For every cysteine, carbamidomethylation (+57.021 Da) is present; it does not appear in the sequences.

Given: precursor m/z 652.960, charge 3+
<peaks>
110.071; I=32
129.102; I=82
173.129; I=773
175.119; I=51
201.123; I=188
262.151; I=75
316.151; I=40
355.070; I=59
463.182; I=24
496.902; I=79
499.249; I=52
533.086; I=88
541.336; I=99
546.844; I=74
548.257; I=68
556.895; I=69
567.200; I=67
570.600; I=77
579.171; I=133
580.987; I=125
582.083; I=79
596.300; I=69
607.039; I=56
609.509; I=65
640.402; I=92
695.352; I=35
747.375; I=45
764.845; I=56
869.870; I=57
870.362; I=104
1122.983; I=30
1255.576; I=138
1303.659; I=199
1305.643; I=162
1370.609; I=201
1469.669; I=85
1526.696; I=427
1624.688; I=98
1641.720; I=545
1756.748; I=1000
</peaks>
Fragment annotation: 175.119 -> y1 | 262.151 -> y2 | 499.249 -> y8++ | 1255.576 -> y10 | 1370.609 -> y11 | 1469.669 -> y12 | 1526.696 -> y13 | 1641.720 -> y14 | 1756.748 -> y15 | 201.123 -> b2 | 316.151 -> b3 | 1624.688 -> y14-NH3 | 869.870 -> y15-H2O++ | 870.362 -> y15-NH3++ | 173.129 -> a2 | 110.071 -> imm H
Rank 1: SLDDGVDEENRHQAESR (99%)
Mods: none
Molecular formula: C76H121N27O34
Source protein: Intraflagellar transport protein 43 (30M24.315, Q586Q5)
Precursor neutral mass: 1955.858 Da

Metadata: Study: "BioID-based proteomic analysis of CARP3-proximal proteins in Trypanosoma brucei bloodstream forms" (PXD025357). Material from Trypanosoma brucei was analysed. Sample details: material: cells; time: bloodstream form. Peptides were produced with trypsin as the protease. What were the spectra measured on? Q Exactive. Charge deconvolution was applied to those fragments whose charge was readable.